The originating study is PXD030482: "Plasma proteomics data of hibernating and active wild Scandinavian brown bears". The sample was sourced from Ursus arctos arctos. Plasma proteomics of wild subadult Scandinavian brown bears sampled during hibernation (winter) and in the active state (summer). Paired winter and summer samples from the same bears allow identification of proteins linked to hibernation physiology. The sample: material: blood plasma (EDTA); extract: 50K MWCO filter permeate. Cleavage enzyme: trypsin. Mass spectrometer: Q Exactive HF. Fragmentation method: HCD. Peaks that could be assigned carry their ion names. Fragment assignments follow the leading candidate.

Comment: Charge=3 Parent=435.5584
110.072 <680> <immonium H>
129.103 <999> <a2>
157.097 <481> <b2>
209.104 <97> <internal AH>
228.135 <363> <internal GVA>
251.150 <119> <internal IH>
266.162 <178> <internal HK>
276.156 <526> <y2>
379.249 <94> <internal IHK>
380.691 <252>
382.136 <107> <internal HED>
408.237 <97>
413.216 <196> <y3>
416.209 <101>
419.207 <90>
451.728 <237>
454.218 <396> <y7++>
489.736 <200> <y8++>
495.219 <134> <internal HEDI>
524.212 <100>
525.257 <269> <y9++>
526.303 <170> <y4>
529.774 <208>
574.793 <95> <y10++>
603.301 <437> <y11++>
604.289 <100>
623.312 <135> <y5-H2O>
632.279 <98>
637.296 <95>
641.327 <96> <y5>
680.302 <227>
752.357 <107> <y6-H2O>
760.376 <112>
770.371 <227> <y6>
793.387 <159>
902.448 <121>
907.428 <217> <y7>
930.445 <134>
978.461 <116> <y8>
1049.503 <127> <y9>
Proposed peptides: {"VGVAAHEDIHKE": "99%"}
Modifications: none; Formula: C56H89N17O19; Calculated mass: 1303.6521 Da; Explained intensity: 76%; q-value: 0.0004; Protein match: Protein S100 (S100A8, A0A452V4U3); Position in protein: 125-136; Order taken from the database: K11-E12